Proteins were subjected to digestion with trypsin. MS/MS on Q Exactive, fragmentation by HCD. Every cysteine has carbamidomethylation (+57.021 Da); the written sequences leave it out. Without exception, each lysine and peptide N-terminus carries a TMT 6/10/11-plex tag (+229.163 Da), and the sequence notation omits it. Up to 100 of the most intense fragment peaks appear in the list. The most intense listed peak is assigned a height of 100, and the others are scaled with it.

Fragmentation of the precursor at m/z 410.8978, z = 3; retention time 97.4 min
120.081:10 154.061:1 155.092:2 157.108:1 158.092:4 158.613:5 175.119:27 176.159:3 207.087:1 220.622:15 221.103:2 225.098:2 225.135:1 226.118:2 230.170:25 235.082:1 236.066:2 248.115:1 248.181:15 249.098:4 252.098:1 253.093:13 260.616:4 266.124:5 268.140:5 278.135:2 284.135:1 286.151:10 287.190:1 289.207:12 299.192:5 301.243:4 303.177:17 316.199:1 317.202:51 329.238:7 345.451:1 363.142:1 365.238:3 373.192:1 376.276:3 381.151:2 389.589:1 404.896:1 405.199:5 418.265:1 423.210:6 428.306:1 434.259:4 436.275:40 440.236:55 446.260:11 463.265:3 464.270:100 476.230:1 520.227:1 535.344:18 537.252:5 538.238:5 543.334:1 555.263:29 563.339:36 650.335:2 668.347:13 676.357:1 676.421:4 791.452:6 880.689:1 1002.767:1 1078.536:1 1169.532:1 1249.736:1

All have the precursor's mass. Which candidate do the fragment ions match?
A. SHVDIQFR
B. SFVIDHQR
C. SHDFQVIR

B - SFVIDHQR. Per candidate, the matched b and y ions number 4 for A, 12 for B and 2 for C.

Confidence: 0.99
Labelled peaks: {"120.081": "F immonium", "157.108": "y1-H2O", "158.092": "y1-NH3", "175.119": "y1", "220.622": "y3 2+", "225.098": "int. DH-CO", "230.170": "intact tag", "253.093": "int. DH", "266.124": "int. HQ", "278.135": "y4 2+", "286.151": "y2-NH3", "289.207": "a1", "303.177": "y2", "317.202": "b1", "381.151": "int. DHQ", "404.896": "parent-H2O 3+", "423.210": "y3-NH3", "436.275": "a2", "440.236": "y3", "446.260": "b2-H2O", "464.270": "b2", "535.344": "a3", "537.252": "y4-H2O", "538.238": "y4-NH3", "555.263": "y4", "563.339": "b3", "650.335": "y5-H2O", "668.347": "y5", "676.421": "b4", "791.452": "b5"}